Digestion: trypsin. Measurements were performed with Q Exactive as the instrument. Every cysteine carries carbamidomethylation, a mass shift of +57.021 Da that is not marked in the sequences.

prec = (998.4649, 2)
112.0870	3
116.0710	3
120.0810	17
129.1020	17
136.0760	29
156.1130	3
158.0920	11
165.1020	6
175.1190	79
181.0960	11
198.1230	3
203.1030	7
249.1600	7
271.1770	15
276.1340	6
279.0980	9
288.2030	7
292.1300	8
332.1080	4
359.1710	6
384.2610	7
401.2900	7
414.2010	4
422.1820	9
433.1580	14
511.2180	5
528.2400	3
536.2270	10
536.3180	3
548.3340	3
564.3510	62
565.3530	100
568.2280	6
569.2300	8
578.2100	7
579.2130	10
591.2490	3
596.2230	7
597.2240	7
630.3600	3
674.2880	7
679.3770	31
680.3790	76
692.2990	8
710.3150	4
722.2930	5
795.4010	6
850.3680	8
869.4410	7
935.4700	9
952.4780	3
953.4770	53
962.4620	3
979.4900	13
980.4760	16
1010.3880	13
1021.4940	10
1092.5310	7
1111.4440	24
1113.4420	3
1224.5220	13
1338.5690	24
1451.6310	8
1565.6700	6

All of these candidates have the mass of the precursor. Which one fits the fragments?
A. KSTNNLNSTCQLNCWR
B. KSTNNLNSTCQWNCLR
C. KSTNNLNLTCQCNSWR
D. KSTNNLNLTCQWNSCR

D, peptide KSTNNLNLTCQWNSCR.

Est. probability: 99%
What each peak is:
175.1190  y1
422.1820  y3
536.2270  y4
722.2930  y5
850.3680  y6
1010.3880  y7
1111.4440  y8
1224.5220  y9
1338.5690  y10
1451.6310  y11
1565.6700  y12
158.0920  y1-NH3
198.1230  b2-H2O
414.2010  b4-NH3
528.2400  b5-NH3
112.0870  R-NH3 immonium